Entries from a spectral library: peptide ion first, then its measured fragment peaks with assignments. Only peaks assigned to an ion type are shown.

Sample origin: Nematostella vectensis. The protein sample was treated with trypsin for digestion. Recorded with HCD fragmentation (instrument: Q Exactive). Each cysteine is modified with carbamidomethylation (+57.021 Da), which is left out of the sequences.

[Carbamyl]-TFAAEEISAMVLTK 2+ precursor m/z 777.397
120.081 100 imm(F)
129.102 50 y1-H2O
130.086 10 y1-NH3
143.082 2 internal AA
145.061 3 b1
147.112 15 y1
173.129 18 internal IS-CO
183.113 5 internal IS-H2O
185.164 4 internal VL-CO
187.145 3 internal LT-CO
201.087 3 internal AE
201.123 13 internal IS
213.159 3 internal VL
215.139 5 internal LT
219.113 10 internal FA
230.151 2 y2-H2O
231.115 3 internal MV
248.160 20 y2
272.126 3 internal AAE
274.118 58 b2-H2O
290.149 3 internal FAA
292.129 39 b2
330.130 5 internal AEE
335.172 3 a3
361.244 22 y3
363.166 74 b3
389.185 3 internal SAMV
434.203 30 b4
460.314 11 y4
563.247 14 b5
591.356 11 y5
662.390 15 y6
692.283 20 b6
749.422 35 y7
805.369 4 b7
862.504 19 y8
991.557 18 y9
1120.597 19 y10
1191.641 20 y11
1262.671 4 y12
Match confidence: 90%

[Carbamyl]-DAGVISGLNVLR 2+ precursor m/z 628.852
101.071 4 internal AG-CO
129.066 2 internal AG
131.045 2 a1
143.118 2 internal GL-CO
158.093 2 y1-NH3
159.040 5 b1
171.113 2 internal GL
173.129 4 internal IS-CO
175.119 15 y1
183.113 1 internal IS-H2O
185.165 3 internal VI-CO
200.139 3 internal LN-CO
201.123 4 internal IS
202.082 2 a2
213.160 2 internal VI
228.134 5 internal LN
230.077 31 b2
240.134 2 internal ISG-H2O
258.145 2 internal ISG
269.088 10 b3-H2O
287.098 100 b3
288.203 5 y2
358.172 10 a4
368.157 2 b4-H2O
386.167 34 b4
387.271 2 y3
499.252 6 b5
501.315 5 y4
614.398 3 y5
671.420 22 y6
741.429 2 y7-NH3
758.451 48 y7
871.535 63 y8
970.612 4 y9
1027.625 2 y10
Match confidence: 85%